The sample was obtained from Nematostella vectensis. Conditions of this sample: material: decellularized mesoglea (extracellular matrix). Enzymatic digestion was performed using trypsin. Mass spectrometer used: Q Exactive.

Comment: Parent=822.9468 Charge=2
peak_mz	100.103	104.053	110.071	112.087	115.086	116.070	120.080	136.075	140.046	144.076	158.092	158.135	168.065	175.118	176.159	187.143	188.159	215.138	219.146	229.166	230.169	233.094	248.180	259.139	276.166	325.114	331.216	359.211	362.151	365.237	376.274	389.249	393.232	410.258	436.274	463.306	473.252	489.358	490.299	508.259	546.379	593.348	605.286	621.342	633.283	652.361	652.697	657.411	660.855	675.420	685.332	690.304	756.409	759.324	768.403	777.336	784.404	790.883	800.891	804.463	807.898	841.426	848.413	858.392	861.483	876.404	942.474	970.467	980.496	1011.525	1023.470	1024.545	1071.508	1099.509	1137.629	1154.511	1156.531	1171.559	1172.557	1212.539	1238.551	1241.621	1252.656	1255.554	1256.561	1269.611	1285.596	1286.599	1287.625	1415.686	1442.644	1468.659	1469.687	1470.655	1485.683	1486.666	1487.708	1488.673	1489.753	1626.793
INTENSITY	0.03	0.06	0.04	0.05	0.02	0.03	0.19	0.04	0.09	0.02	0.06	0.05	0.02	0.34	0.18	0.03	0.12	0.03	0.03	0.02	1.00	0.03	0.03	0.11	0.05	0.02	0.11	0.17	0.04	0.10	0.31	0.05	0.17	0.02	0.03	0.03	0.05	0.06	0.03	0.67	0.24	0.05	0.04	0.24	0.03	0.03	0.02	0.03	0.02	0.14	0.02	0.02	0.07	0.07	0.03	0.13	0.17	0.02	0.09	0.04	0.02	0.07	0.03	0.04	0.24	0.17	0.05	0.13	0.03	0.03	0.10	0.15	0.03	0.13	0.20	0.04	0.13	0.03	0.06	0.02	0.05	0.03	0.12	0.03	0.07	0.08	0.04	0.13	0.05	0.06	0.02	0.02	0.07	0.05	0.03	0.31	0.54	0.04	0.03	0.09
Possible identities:
#1 [TMT6plex]-YDLYGEEGLK[TMT6plex] (confidence 0.99)
Mods: a TMT 6/10/11-plex tag on the N-terminus and a TMT 6/10/11-plex tag on K10
Molecular formula: C70[13C]8H119N13[15N]2O23
Precursor error: -1.3 ppm
Explained intensity: 49%
Bonds covered: 9 of 9
Protein match: DnaJ homolog subfamily C member 10 (NEMVEDRAFT_v1g163820, A7RXE0)
Position in protein: 83-92
Measured neutral mass: 1643.879 Da
Order not fixed by the main ion series: none
What each peak is: 136.075 immonium Y, 230.169 cleaved tag, 365.237 a1, 376.274 y1, 393.232 b1, 489.358 y2, 508.259 b2, 546.379 y3, 593.348 a3, 621.342 b3, 657.411 y4-H2O, 675.420 y4, 756.409 a4, 784.404 b4, 804.463 y5, 841.426 b5, 861.483 y6, 942.474 a6, 970.467 b6, 1024.545 y7, 1071.508 a7, 1099.509 b7, 1137.629 y8, 1156.531 b8, 1241.621 a9, 1252.656 y9, 1269.611 b9